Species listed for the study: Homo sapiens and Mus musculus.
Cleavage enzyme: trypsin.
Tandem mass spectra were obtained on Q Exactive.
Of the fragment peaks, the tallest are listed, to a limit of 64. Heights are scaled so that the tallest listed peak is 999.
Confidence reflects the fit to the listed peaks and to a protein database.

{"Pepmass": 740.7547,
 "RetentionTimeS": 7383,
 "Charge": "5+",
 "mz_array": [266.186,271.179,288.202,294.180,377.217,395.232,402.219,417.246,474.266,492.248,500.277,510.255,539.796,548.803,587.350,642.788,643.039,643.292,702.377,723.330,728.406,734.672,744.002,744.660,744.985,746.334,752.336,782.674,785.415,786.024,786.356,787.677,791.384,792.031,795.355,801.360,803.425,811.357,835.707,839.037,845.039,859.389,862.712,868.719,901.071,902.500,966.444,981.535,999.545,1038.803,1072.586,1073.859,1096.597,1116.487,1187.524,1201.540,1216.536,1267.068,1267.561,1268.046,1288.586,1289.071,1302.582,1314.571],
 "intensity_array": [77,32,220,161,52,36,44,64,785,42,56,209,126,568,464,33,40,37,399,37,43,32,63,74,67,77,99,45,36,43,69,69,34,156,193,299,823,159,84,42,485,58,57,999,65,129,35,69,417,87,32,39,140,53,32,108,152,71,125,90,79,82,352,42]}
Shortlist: {"ATSLGRPEEEEDELAHRC[Carbamidomethyl]SSFMAPPVTDLGELR": "strong, 90%"}
Modified residues: carbamidomethylation on C18 | Precursor error: +1.8 ppm | Intensity explained: 77% | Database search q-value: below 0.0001 | Source protein: Oxygen-dependent coproporphyrinogen-III oxidase, mitochondrial (CPOX, P36551) | Position in protein: 110-142 | Taxon: Homo sapiens
Assignments: 271.179 (y2-NH3); 288.202 (y2); 294.180 (y5(2+)); 402.219 (y7(2+)); 417.246 (y3); 474.266 (y4); 500.277 (y9(2+)); 510.255 (internal PPVTD); 539.796 (y10-H2O(2+)); 548.803 (y10(2+)); 587.350 (y5); 702.377 (y6); 723.330 (b19(3+)); 752.336 (b20(3+)); 785.415 (y7-H2O); 801.360 (b21(3+)); 803.425 (y7); 845.039 (b22(3+)); 868.719 (b23(3+)); 901.071 (b24(3+)); 902.500 (y8); 966.444 (b26(3+)); 981.535 (y9-H2O); 999.545 (y9); 1038.803 (y27(3+)); 1096.597 (y10); 1201.540 (b21(2+)); 1267.068 (b22(2+)); 1267.561 (b22(2+) 13C); 1302.582 (b23(2+)); 1314.571 (b12)